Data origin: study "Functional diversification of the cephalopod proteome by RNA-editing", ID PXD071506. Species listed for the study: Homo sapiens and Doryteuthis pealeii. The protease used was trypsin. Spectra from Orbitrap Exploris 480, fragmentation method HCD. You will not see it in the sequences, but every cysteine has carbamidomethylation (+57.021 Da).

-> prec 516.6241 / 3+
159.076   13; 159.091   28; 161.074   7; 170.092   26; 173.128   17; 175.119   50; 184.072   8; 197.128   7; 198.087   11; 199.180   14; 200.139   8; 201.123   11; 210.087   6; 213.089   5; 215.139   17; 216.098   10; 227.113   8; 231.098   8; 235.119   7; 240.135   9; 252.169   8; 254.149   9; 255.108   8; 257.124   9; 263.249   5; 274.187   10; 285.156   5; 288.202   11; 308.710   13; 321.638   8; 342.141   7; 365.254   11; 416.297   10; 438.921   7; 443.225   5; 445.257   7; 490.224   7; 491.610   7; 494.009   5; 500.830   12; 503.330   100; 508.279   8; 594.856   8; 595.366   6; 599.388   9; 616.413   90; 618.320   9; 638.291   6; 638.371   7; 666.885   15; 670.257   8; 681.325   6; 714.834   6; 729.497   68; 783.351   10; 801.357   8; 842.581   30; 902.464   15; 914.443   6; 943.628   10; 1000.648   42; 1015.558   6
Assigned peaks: 159.076 -> internal GT, 173.128 -> internal IS-CO, 175.119 -> y1+, 197.128 -> internal TL-H2O, 198.087 -> b3-H2O+, 200.139 -> y3-NH3++, 201.123 -> internal IS, 215.139 -> internal TL, 216.098 -> b3+, 252.169 -> y4++, 255.108 -> b4-H2O+, 288.202 -> y2+, 308.710 -> y5++, 342.141 -> b5-H2O+, 365.254 -> y6++, 416.297 -> y3+, 500.830 -> y9++, 503.330 -> y4+, 594.856 -> y11++, 599.388 -> y5-NH3+, 616.413 -> y5+, 638.371 -> y12++, 666.885 -> y13++, 729.497 -> y6+, 801.357 -> b10-H2O+, 842.581 -> y7+, 914.443 -> b11-H2O+, 943.628 -> y8+, 1000.648 -> y9+
Assignment: GGTGSGMGTLLISKIR, probability 50%; or GGTGSGMGTLLLSKIR, probability 50%
These differ only by I and L, which have the same mass.
Precursor neutral mass: 1546.850 Da